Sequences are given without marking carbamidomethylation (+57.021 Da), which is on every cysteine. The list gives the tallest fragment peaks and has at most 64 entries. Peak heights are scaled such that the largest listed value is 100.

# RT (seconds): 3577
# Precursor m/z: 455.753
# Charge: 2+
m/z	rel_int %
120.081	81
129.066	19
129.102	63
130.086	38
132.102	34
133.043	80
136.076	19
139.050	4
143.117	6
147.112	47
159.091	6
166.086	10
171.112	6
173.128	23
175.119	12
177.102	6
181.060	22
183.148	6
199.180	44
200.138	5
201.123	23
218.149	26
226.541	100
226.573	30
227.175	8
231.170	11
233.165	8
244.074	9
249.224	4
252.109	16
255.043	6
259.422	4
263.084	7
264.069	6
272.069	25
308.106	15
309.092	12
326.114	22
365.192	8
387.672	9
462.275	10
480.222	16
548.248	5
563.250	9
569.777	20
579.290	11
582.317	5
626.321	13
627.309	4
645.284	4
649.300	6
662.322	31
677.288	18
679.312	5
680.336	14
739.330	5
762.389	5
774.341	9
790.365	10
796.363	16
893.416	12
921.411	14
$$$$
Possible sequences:
* GGHLDVTVL - 90%
PTMs: none; Formula: C40H67N11O13; Theoretical neutral mass: 909.4920 Da; Bonds covered: 6 of 8; From protein: CoA transferase subunit B (CBS1_00050, A0AAE5XDL9); Location: 93-101; Taxon: Fervidobacterium changbaicum; Peptide ends: one end was not made by the enzyme
Fragment annotation: 132.102 -> y1, 231.170 -> y2, 252.109 -> b3, 365.192 -> b4, 480.222 -> b5, 579.290 -> b6, 662.322 -> b7-H2O, 680.336 -> b7

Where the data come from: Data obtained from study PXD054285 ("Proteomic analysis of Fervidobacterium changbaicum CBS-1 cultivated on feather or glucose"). The sample was taken from Fervidobacterium changbaicum. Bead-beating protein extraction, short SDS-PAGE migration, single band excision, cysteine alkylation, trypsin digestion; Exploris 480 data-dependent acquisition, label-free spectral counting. Conditions of this sample: strain: CBS-1; genome: CP026721. The proteins were cleaved with trypsin. Spectrometer: Orbitrap Exploris 480.